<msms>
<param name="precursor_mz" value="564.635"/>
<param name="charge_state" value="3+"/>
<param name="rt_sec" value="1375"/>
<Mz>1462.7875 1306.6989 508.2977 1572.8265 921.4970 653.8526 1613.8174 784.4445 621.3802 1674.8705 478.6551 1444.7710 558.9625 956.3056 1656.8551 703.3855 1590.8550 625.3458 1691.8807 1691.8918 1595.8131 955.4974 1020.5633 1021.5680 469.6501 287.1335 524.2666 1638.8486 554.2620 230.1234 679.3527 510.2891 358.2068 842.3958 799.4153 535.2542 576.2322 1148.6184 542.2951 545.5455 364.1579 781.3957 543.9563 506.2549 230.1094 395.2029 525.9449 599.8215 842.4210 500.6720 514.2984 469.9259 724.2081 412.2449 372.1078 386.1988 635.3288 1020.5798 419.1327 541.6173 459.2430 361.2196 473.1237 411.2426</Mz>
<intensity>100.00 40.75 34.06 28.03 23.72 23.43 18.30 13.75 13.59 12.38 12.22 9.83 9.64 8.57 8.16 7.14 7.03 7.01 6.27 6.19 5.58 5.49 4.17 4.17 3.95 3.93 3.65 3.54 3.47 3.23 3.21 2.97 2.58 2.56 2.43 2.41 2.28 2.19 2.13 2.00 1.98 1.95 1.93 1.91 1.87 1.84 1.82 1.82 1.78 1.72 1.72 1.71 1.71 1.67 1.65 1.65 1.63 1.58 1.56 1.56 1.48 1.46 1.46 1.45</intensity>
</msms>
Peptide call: TQGVGTQVHYIPVHR, probability 99%
Modified residues: none
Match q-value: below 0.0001
From protein: WecE-family cell wall biogenesis enzyme (CCNA_00234, A0A0H3C5G4)
Species: Caulobacter vibrioides
Observed mass: 1690.883 Da
Residues the ladder does not order: V13-R15
Fragment annotation: {"230.1094": "b2", "287.1335": "b3", "358.2068": "a4", "386.1988": "b4", "411.2426": "y3", "508.2977": "y4", "558.9625": "precursor-NH3³⁺", "621.3802": "y5", "625.3458": "y10²⁺", "653.8526": "y11²⁺", "703.3855": "y12²⁺", "784.4445": "y6", "921.4970": "y7", "1020.5798": "y8", "1148.6184": "y9", "1306.6989": "y11", "1444.7710": "y13-H2O", "1462.7875": "y13", "1572.8265": "y14-H2O", "1590.8550": "y14", "1691.8918": "precursor"}

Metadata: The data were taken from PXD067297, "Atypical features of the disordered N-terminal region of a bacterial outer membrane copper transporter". Species of origin: Caulobacter vibrioides NA1000. Experimental condition: strain: NA1000; medium: PYE. Digestion enzyme: trypsin. Instrument = timsTOF Pro.